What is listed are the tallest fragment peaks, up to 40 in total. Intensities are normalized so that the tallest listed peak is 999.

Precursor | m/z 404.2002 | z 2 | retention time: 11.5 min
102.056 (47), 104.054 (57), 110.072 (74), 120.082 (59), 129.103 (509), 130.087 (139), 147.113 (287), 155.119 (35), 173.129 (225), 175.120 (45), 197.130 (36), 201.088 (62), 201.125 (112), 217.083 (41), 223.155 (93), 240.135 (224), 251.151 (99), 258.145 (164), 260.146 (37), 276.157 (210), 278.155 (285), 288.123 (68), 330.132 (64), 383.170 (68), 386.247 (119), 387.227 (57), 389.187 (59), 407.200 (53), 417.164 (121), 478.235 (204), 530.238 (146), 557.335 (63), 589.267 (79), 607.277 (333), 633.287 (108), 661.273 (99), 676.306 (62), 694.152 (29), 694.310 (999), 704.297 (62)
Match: ISEAMEK, probability 99%
PTMs: none
Formula: C33H58N8O13S
Calculated monoisotopic mass: 806.3844 Da
Precursor error: +1.8 ppm
Share of listed intensity explained: 66%
Observed mass: 806.386 Da
Termini: one end was not made by the enzyme
Fragment matches: y6 694.31, y1-H2O 129.10, y5 607.28, y1 147.11, a2 173.13, y2 276.16, y4 478.24, y2-H2O 258.15, y1-NH3 130.09, b2 201.13, y5-H2O 589.27, internal SEA 288.12, internal EA 201.09, y6-H2O 676.31, y3-H2O 389.19, immonium M 104.05, y3 407.20, immonium E 102.06, internal SE 217.08

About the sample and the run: The sample material stems from Desulfofundulus sp. TPOSR. Sample conditions: strain: TPOSR (DSM 110707); genome: GCF_011393055.1; material: cells; treatment: lactate (20 mM) as electron donor; time: mid-exponential phase. Proteins were subjected to digestion with trypsin. The instrument in this experiment was Orbitrap Exploris 480; ions were fragmented by HCD.